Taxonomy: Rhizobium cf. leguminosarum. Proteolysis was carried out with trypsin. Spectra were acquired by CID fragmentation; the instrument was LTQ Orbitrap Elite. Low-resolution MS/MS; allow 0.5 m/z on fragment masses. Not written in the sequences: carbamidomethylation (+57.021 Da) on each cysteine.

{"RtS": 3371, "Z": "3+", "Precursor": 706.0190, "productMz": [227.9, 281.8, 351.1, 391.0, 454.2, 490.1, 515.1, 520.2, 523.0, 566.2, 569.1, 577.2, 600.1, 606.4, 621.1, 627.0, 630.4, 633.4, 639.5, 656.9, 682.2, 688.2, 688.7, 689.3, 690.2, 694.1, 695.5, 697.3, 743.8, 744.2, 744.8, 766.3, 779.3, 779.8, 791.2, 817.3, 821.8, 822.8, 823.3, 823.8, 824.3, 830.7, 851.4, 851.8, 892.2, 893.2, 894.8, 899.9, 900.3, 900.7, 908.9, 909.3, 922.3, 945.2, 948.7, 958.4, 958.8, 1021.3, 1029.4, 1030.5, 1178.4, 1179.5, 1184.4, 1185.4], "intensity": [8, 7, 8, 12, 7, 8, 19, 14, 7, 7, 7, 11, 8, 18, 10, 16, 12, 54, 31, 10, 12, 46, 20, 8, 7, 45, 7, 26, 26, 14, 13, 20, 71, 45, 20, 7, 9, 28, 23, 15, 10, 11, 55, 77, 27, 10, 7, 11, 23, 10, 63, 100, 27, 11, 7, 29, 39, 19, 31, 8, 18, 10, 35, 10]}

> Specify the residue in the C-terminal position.
Arginine, symbol R.

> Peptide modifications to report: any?
None.

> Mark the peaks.
b(5)-H2O 454.2 | y(4) 515.1 | y(13)+++ 520.2 | y(9)++ 566.2 | b(12)-H2O++ 627.0 | b(7) 630.4 | y(17)+++ 639.5 | y(12)++ 743.8 | b(14)++ 766.3 | y(13)++ 779.3 | y(14)++ 822.8 | y(15)++ 851.8 | y(16)++ 909.3 | y(17)++ 958.8

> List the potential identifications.
EAVDGSANQLWVYPADKPR - 99%

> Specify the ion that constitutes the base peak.
The m/z 909.3 peak is y(16)++, meaning the last 16 residues (DGSANQLWVYPADKPR), charge 2+.

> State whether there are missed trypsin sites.
No missed cleavages.